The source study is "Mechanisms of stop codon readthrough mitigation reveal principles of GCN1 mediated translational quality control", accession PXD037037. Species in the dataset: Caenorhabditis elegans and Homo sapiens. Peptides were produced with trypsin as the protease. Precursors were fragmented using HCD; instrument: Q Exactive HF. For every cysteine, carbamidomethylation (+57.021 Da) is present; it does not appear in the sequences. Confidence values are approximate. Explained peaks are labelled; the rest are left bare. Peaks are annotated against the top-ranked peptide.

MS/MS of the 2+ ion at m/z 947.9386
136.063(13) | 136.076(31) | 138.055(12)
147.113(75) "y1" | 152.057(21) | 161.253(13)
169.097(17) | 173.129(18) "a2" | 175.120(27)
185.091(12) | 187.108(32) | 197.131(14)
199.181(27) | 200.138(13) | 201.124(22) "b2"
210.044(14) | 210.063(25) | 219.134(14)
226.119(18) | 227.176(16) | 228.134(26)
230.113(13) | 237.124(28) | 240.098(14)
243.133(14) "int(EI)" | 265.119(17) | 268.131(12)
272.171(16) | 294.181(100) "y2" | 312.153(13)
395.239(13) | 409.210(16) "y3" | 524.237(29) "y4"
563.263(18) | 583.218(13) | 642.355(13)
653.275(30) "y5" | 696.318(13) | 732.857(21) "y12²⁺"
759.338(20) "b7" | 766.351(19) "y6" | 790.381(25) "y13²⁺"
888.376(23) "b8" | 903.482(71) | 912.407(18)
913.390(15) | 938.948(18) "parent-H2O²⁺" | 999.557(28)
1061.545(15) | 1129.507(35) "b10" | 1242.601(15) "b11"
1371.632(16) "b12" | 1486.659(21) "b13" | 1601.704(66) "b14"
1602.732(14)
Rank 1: SIDDRGDEIQLEDDFK - 0.99
Formula: C79H123N21O33
Error: +1.8 ppm
Share of listed intensity explained: 46%
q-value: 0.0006
Stretches of unproven order: S1-I2, R5-D7, I9-Q10